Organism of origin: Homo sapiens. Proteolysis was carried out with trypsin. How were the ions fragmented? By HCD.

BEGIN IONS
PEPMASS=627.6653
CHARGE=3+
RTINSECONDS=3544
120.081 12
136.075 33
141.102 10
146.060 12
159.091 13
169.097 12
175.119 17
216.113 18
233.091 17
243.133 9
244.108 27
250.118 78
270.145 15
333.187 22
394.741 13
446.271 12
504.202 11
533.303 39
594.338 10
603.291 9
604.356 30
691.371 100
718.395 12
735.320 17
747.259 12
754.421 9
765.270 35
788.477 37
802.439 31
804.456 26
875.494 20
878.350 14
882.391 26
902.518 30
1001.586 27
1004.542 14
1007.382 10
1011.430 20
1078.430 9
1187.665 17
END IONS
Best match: NYPATFWVNPQFKIR
ID confidence: 0.99
Not ruled out: nothing close
Formula: C91H129N23O21; Explained intensity: 40%; Organism: Homo sapiens; Precursor neutral mass: 1879.974 Da; Residues whose order the peaks leave open: N1-Y2, P3-A4, T5-F6, P10-I14
Ion assignments:
175.119	y1
788.477	y6
394.741	y6(2+)
902.518	y7
1001.586	y8
1187.665	y9
594.338	y9(2+)
718.395	y11(2+)
802.439	y13(2+)
250.118	a2
270.145	internal PAT
603.291	internal PATFW
120.081	Imm-F
136.075	Imm-Y
159.091	Imm-W
Apparently also in the isolation window: DTM[+15.9949]SDQALEALSASLGTR, charge 3, m/z 627.97; its peaks: y3 333.187, y4 446.271, y5 533.303, y7 691.371, b7 765.270, y8 804.456, y9 875.494, b8 878.350, y10 1004.542, b10 1078.430